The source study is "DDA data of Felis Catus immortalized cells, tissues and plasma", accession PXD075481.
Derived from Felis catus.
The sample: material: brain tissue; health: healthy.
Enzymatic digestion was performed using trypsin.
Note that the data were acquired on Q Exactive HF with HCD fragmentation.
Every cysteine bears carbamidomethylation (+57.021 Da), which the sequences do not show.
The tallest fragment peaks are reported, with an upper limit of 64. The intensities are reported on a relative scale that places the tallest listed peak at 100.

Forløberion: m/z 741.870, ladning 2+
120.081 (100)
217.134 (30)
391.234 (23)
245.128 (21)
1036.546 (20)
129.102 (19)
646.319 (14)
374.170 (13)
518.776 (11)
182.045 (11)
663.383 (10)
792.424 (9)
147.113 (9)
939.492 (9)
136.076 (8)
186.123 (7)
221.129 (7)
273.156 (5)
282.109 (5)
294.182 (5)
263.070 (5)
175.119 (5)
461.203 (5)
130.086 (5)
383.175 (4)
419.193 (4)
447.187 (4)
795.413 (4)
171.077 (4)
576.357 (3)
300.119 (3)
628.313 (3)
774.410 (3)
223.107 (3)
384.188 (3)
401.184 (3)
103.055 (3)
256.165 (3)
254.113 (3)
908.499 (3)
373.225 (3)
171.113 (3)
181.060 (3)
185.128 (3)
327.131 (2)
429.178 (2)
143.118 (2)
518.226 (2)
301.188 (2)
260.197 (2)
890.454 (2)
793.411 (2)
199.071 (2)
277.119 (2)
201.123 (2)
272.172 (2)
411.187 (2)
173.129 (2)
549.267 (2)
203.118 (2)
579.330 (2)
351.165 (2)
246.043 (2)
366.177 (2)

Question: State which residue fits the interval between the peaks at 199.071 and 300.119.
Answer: Here the gap is 101.048, a match for threonine (T) with its residue mass of 101.048.

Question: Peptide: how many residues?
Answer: 13 residues.

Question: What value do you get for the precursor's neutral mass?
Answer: In daltons, 1481.725, from (m/z − 1.00728) × 2.

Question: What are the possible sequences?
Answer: (-17.03)-QSTFPFESGKPFK
Chance of being right: 0.99

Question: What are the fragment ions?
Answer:
imm. F	120.081
y1-H2O	129.102
y1-NH3	130.086
y1	147.113
a2	171.077
b2-H2O	181.060
b2-NH3	182.045
GK internal	186.123
b2	199.071
FP-CO internal	217.134
FP internal	245.128
SGK internal	273.156
FE internal	277.119
b3-H2O	282.109
y2	294.182
b3	300.119
y3-H2O	373.225
PFE internal	374.170
y3	391.234
a4	419.193
b4-H2O	429.178
b4	447.187
PFES internal	461.203
PFESG internal	518.226
y9^2	518.776
PFESGK internal	646.319
y6	663.383
y7-H2O	774.410
y7	792.424
y8	939.492
y9	1036.546

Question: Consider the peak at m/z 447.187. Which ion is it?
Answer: The peak at m/z 447.187 belongs to b4, i.e. the first 4 residues (QSTF), charge 1+.

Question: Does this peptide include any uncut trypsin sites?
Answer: No.

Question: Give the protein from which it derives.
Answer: Galectin (LGALS3, A0ABI7Z349), residues 227 to 239.

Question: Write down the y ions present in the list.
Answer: y1, y2, y3, y6, y7, y8 and y9.